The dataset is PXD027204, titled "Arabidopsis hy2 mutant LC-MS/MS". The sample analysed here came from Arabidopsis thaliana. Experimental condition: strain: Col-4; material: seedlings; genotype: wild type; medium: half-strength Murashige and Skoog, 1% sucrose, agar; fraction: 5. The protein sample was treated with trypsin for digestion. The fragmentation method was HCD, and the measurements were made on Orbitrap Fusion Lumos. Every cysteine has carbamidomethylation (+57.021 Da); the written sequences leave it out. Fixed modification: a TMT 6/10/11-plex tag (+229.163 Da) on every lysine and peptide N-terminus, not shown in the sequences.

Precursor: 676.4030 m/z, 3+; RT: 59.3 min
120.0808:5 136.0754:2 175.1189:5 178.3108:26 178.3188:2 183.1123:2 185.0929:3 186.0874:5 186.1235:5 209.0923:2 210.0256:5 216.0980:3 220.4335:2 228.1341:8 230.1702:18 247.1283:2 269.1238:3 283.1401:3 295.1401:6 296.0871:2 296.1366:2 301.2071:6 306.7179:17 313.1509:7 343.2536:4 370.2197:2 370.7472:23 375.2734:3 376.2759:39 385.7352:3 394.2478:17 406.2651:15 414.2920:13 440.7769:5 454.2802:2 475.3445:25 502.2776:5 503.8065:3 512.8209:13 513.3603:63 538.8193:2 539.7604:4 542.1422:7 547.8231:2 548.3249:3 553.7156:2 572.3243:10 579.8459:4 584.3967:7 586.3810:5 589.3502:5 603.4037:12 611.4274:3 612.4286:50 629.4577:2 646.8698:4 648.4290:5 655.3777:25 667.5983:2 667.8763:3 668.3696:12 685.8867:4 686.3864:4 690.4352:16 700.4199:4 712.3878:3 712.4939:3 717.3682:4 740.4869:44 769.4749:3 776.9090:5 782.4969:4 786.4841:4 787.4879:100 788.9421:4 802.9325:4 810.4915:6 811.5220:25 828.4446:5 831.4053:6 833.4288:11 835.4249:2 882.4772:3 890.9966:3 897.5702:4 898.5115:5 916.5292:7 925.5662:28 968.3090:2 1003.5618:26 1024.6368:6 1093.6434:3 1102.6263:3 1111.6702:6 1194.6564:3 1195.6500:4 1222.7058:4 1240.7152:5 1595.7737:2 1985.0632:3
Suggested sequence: AIVVQANVSEPSQVK
Certainty: confident
Mods: only the fixed ones; Error: +2.1 ppm; Observed mass: 2026.187 Da
Assignments:
787.4879  y5
513.3603  b3
612.4286  b4
740.4869  b5
376.2759  y1
925.5662  b7
1003.5618  y7
475.3445  y2
811.5220  b6
230.1702  cleaved tag
394.2478  y5^2
690.4352  y4
414.2920  b2
603.4037  y3
228.1341  int(VQ)
916.5292  y6
313.1509  int(PSQ)
295.1401  int(PSQ-H2O)
1111.6702  b9
1024.6368  b8
301.2071  b1
1240.7152  b10
186.0874  int(AN)
898.5115  y6-H2O
586.3810  y3-NH3
1222.7058  b10-H2O
897.5702  a7
385.7352  y5-NH3^2
1102.6263  y8
712.4939  a5
216.0980  int(SQ)
769.4749  y5-H2O
185.0929  int(PS)